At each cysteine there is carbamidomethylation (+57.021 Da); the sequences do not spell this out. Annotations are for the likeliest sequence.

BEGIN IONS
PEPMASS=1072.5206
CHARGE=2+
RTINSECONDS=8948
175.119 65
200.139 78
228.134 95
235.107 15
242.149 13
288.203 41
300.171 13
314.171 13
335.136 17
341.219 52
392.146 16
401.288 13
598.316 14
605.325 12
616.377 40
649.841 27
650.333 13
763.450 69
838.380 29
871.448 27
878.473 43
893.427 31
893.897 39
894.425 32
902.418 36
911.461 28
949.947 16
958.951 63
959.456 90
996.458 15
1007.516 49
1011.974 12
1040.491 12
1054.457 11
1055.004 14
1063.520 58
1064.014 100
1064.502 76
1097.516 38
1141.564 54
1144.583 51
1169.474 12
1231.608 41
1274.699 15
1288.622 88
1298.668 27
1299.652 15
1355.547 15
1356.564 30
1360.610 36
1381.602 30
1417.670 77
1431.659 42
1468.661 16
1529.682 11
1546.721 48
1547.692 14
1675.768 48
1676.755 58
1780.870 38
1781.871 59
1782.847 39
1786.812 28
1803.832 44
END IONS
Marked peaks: {"y1": 175.119, "y2": 288.203, "y3": 401.288, "y5": 616.377, "y6": 763.450, "y7": 878.473, "y8": 1007.516, "y9": 1144.583, "y10": 1231.608, "y11": 1288.622, "y12": 1417.670, "y13": 1546.721, "y14": 1675.768, "y14²⁺": 838.380, "y15": 1803.832, "y15²⁺": 902.418, "y16²⁺": 958.951, "b2": 228.134, "b3": 341.219, "b5": 598.316, "b12": 1381.602, "y13-NH3": 1529.682, "y15-NH3": 1786.812, "y15-NH3²⁺": 893.897, "y16-H2O²⁺": 949.947, "a2": 200.139, "parent-H2O²⁺": 1063.520, "parent-NH3²⁺": 1064.014, "FS internal": 235.107, "LQ internal": 242.149, "EDF internal": 392.146, "y16²⁺ isotope": 959.456}
Best hit: NLLQEEEGSHEDFSQLLR
Posterior probability: 0.99
Elemental formula: C91H142N26O34; Calculated mass: 2143.0182 Da; Source protein: Nesprin-3 (SYNE3, Q6ZMZ3); Location: 794-811; Taxon: Homo sapiens; Residues whose order the peaks leave open: N1-L2, S14-Q15

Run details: Material from Homo sapiens was analysed. Sample conditions: material: peripheral blood mononuclear cell nuclear extract; treatment: none (nuclear proteome); extract: nuclear extract, FASP digest; method: label-free, SAX fractionation; fraction: SAX pH 3. The fragmentation method was HCD.